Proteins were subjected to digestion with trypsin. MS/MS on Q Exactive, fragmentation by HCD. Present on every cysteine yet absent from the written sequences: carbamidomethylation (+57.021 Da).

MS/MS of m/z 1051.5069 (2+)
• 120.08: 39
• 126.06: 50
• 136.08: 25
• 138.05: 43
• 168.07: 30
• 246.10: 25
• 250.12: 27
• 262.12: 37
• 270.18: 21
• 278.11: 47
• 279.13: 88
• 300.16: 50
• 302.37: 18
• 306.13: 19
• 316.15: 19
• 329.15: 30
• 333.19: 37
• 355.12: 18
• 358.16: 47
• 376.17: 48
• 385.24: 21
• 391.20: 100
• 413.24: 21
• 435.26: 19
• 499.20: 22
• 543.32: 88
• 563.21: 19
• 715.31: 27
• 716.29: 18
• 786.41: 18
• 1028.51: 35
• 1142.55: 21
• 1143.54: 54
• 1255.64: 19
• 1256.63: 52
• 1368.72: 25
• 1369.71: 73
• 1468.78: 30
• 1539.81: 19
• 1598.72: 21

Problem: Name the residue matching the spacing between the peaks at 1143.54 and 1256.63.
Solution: With a residue mass of 113.08, leucine or isoleucine (L/I) matches the gap of 113.09.

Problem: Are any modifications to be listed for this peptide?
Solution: Yes, the peptide bears deamidation on N10.

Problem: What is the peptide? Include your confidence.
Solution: {"FDDNAAVLLN[Deamidated]NQNEPIGTR": "95%"}

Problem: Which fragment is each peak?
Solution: 120.08 [imm. F], 333.19 [y3], 543.32 [y5], 563.21 [b5], 716.29 [b7-17], 786.41 [y7], 1028.51 [y9], 1143.54 [y10], 1256.63 [y11], 1369.71 [y12], 1468.78 [y13], 1539.81 [y14]

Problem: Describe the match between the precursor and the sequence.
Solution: The m/z calculates to 1051.5111, so the error is -4.0 ppm.